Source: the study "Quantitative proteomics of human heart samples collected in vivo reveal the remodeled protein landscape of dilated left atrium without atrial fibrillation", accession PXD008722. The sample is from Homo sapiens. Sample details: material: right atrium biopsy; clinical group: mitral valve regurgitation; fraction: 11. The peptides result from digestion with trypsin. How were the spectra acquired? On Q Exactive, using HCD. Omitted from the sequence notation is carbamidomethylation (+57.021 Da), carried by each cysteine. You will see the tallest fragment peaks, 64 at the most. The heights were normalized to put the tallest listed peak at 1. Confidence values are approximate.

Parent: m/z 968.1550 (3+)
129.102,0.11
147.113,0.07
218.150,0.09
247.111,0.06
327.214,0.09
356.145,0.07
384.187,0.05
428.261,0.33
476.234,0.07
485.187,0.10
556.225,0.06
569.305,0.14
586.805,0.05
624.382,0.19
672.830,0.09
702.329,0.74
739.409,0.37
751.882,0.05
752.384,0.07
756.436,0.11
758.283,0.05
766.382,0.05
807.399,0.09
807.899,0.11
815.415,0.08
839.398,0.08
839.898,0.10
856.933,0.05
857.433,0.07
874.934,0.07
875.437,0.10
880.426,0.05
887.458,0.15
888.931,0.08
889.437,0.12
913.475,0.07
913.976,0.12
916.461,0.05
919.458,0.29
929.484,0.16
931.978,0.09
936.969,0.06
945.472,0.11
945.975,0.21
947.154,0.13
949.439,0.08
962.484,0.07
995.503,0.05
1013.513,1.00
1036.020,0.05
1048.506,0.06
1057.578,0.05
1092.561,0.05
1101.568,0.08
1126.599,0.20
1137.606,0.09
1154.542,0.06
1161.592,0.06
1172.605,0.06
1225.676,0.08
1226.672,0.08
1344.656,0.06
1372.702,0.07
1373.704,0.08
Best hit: RVATPVDW[Trp->Kynurenin]KDGDSVM[Oxidation]VLPTIPEEEAK - 90%
Formula: C126H204N32O44S | Bond coverage: 18 of 25 | Species: Homo sapiens
Fragment assignments: y9 (1013.513); y6 (702.329); b7 (739.409); b4 (428.261); b17++ 13C (945.975); y10 (1126.599); b6 (624.382); b8 (929.484); b16++ 13C (889.437); y1-H2O (129.102); b17++ (945.472); int PEEE (485.187); b15++ 13C (839.898); b12++ (672.830); y2 (218.150); b3 (327.214); b16++ (888.931); y11 13C (1226.672); y11 (1225.676); y12 13C (1373.704); y7 (815.415); b15++ (839.398); precursor-NH3+++ (962.484); y1 (147.113); y4 (476.234); y12 (1372.702); int PEE (356.145); int PEEEA (556.225); int VM[Oxidation] (247.111); b17-NH3++ (936.969); b12 (1344.656); b10 (1172.605); y9-H2O (995.503); y8 (916.461); b16-NH3++ (880.426); b9 (1057.578); b19-NH3++ (1036.020); b10++ (586.805); b20-NH3++ (1092.561)